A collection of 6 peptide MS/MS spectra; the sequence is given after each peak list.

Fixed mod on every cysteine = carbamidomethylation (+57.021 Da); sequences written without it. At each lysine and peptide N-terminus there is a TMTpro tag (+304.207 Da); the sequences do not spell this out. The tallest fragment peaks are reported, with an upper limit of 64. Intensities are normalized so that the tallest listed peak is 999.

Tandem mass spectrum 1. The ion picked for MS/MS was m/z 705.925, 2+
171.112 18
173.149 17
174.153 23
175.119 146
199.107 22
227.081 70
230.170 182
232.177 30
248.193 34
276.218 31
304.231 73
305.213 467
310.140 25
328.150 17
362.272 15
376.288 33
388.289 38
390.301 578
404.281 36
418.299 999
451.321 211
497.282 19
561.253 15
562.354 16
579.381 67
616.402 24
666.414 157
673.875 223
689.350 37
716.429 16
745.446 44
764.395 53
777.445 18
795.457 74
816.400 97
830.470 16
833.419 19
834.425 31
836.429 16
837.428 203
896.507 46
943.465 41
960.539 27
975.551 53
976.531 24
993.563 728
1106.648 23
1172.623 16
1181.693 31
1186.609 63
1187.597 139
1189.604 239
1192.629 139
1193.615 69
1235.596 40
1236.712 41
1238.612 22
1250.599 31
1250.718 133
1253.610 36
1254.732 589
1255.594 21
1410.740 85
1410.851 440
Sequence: IPTESQK
Est. probability: 99%
Also possible: none
Modifications: only the fixed ones
Intensity explained: 49%
Bond coverage: 6 of 6
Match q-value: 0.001
Residues whose order the peaks leave open: none
Peak identities:
int. PT-CO	171.112
int. PT	199.107
int. PTE-H2O	310.140
int. PTE	328.150
a1	390.301
b1	418.299
y1	451.321
y6^2	497.282
y2-NH3	562.354
y2	579.381
b3	616.402
y3	666.414
b4	745.446
y4-H2O	777.445
y4	795.457
y5	896.507
b6	960.539
y6-H2O	975.551
y6-NH3	976.531
y6	993.563
prec	1410.851

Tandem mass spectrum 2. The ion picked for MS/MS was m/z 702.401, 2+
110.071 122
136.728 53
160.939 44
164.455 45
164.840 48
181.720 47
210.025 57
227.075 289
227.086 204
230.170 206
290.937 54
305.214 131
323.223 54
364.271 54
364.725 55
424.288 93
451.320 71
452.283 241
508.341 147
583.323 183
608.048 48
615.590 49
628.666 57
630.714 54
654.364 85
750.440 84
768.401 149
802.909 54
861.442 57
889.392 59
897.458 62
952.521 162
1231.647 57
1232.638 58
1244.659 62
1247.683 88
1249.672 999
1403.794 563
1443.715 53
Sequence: FMANQGK
Est. probability: 99%
Also possible: none
Modifications: only the fixed ones
Intensity explained: 38%
Bond coverage: 6 of 6
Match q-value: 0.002
Residues whose order the peaks leave open: none
Peak identities:
whole tag	305.214
a1	424.288
y1	451.320
b1	452.283
y2	508.341
b2	583.323
b3	654.364
y4	750.440
b4	768.401
y6	952.521
prec	1403.794

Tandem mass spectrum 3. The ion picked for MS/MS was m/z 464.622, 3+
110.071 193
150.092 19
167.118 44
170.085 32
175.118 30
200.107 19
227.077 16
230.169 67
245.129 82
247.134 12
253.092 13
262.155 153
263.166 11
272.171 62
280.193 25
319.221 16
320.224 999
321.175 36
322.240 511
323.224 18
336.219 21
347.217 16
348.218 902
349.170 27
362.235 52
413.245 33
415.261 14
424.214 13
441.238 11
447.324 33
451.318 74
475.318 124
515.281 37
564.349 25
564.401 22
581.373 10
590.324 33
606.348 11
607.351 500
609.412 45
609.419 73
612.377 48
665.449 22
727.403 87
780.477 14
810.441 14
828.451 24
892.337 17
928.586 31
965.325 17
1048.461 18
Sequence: GLHDTLK
Est. probability: 90%
Also possible: none
Modifications: only the fixed ones
Intensity explained: 15%
Bond coverage: 6 of 6
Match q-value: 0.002
Residues whose order the peaks leave open: none
Peak identities:
imm(H)	110.071
b1	362.235
a2	447.324
y1	451.318
b2	475.318
y2	564.401
b3	612.377
y3	665.449
b4	727.403
y4	780.477
b5-H2O	810.441
b5	828.451

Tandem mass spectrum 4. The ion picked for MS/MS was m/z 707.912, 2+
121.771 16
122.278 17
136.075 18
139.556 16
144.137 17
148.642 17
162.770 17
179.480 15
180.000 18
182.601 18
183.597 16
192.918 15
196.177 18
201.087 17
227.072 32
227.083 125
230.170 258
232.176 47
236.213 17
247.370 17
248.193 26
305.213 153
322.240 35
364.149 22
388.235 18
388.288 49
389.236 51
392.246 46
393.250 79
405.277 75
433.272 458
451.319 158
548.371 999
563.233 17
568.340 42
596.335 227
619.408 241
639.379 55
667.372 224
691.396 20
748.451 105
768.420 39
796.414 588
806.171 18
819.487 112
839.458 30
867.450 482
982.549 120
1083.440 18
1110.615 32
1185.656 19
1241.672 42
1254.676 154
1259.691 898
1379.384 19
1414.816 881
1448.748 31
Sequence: QYAEAPK
Est. probability: 99%
Also possible: none
Modifications: only the fixed ones
Intensity explained: 69%
Bond coverage: 6 of 6
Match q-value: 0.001
Residues whose order the peaks leave open: none
Peak identities:
imm(Y)	136.075
int. AE	201.087
whole tag	305.213
int. YAE	364.149
a1	405.277
b1	433.272
y1	451.319
y2	548.371
a2	568.340
b2	596.335
y3	619.408
a3	639.379
b3	667.372
y4	748.451
a4	768.420
b4	796.414
y5	819.487
a5	839.458
b5	867.450
y6	982.549
prec	1414.816

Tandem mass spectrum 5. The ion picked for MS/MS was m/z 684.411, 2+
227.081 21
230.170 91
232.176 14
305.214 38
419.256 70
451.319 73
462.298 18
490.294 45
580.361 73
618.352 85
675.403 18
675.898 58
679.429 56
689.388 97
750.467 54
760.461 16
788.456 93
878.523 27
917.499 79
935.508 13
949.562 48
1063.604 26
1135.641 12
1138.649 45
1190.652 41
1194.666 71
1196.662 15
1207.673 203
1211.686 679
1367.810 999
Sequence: NAQAVEK
Est. probability: 99%
Also possible: none
Modifications: only the fixed ones
Intensity explained: 61%
Bond coverage: 6 of 6
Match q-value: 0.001
Residues whose order the peaks leave open: none
Peak identities:
whole tag	305.214
b1	419.256
y1	451.319
a2	462.298
b2	490.294
y2	580.361
b3	618.352
prec-H2O^2	675.403
prec-NH3^2	675.898
y3	679.429
b4	689.388
y4	750.467
a5	760.461
b5	788.456
y5	878.523
b6	917.499
y6	949.562
prec	1367.810

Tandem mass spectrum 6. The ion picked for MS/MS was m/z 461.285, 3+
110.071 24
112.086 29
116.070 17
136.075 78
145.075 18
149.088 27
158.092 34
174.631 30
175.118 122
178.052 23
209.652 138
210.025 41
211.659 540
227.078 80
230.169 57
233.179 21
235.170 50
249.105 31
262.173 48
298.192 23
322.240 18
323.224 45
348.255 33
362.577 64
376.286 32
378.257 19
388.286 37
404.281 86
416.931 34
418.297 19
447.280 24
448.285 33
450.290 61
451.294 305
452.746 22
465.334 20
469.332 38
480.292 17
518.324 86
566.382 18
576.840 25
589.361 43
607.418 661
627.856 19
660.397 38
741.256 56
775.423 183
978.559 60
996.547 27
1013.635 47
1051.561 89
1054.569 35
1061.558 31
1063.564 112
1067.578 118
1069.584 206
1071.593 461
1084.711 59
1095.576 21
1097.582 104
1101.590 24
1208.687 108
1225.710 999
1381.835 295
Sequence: VNAADKR
Est. probability: 99%
Also possible: none
Modifications: only the fixed ones
Intensity explained: 27%
Bond coverage: 6 of 6
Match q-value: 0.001
Residues whose order the peaks leave open: none
Peak identities:
imm(R-NH3)	112.086
y1-NH3	158.092
y1	175.118
a1	376.286
b1	404.281
b2	518.324
b3	589.361
y2	607.418
b4	660.397
b5	775.423
y6	978.559
prec	1381.835

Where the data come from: The digestion used trypsin. The instrument in this experiment was Orbitrap Exploris 480. Multiply charged fragments may be listed at their singly charged m/z, since the data were charge-deconvoluted.